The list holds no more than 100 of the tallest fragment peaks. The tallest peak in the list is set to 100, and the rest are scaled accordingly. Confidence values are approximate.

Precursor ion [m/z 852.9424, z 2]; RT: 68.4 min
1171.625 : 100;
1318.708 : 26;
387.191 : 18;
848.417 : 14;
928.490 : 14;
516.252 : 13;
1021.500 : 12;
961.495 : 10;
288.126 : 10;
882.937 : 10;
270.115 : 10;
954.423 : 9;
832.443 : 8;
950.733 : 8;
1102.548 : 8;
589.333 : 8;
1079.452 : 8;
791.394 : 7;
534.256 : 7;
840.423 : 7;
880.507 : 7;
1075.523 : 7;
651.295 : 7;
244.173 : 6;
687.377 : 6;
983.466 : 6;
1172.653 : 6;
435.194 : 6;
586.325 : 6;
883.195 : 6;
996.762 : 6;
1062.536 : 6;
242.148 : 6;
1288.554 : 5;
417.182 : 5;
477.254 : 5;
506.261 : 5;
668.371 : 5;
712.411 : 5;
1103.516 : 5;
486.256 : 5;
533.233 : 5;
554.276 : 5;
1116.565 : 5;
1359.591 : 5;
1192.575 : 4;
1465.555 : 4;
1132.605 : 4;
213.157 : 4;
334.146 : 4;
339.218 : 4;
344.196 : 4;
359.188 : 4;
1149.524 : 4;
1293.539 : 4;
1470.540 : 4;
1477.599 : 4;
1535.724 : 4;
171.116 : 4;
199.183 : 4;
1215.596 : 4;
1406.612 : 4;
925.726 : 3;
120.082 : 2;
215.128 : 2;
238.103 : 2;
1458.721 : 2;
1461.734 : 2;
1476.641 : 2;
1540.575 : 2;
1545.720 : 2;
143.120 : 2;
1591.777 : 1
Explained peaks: y2+ = 244.173, y3+ = 359.188, y7+ = 791.394, y8+ = 848.417, y9+ = 961.495, y11+ = 1171.625, y11++ = 586.325, y12+ = 1318.708, b3+ = 288.126, b4+ = 387.191, b5+ = 534.256, b14+ = 1461.734, b3-H2O+ = 270.115, b5-H2O+ = 516.252, a5+ = 506.261, internal-LG-CO = 143.120, internal-LG = 171.116, internal-VFP = 344.196, imm F = 120.082
Hits:
  GTEVFPILGSLMTDPK, 99%
Modified residues: none
Elemental formula: C77H125N17O24S
Calculated mass: 1703.8804 Da
Precursor mass error: -6.0 ppm
Explained intensity: 47%
Cleavages seen: 8 of 15
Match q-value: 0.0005
Neutral mass: 1703.870 Da
Residues whose order the peaks leave open: G1-E3, P6-I7, S10-T13, P15-K16

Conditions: Enzymatic digestion was performed using trypsin.